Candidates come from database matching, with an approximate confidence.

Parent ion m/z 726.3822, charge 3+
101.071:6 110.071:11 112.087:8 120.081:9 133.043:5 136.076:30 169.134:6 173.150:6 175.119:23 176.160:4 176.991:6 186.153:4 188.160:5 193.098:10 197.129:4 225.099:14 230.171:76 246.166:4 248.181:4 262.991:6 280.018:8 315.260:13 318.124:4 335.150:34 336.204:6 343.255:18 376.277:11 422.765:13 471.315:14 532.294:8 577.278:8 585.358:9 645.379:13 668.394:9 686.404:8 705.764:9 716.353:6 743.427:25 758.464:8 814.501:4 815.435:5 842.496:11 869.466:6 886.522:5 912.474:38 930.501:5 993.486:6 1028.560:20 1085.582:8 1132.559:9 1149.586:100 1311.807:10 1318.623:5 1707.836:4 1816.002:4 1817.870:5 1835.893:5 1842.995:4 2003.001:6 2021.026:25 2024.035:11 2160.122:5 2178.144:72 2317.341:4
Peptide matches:
1. [TMT6plex]-LQNTGVADGYPVRLEC[Carbamidomethyl]R (99%)
Chemical formula: C90[13C]4H154N27[15N]O29S; Monoisotopic mass: 2176.1262 Da; Error: -0.6 ppm; From protein: Palladin (PALLD, Q8WX93); Residues: 1240-1256; Residues the ladder does not order: A7-D8, Y10-R13, L14-E15
Fragment assignments: {"1149.586": "y9", "230.171": "intact tag", "912.474": "y7-NH3", "335.150": "y2", "136.076": "Imm-Y", "743.427": "b5", "175.119": "y1", "1028.560": "b8", "343.255": "b1", "471.315": "b2", "315.260": "a1", "842.496": "b6", "668.394": "b4-H2O", "585.358": "b3", "1132.559": "y9-NH3", "1085.582": "b9", "686.404": "b4", "112.087": "Imm-R-NH3", "577.278": "y4", "101.071": "Imm-Q", "716.353": "y5-NH3", "169.134": "int. PV-CO", "133.043": "Imm-C(cam)", "1817.870": "y16-NH3", "1318.623": "y11-NH3", "814.501": "a6", "318.124": "y2-NH3", "1842.995": "b15", "197.129": "int. PV"}

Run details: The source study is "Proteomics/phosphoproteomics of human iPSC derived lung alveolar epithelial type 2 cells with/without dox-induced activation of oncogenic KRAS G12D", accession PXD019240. Sampled organism(s): Homo sapiens. Proteins were cut into peptides with trypsin. Measurements were performed with Q Exactive HF-X as the instrument. These are deconvoluted peaks, so an ion of higher charge, the precursor included, can appear at its 1+ m/z.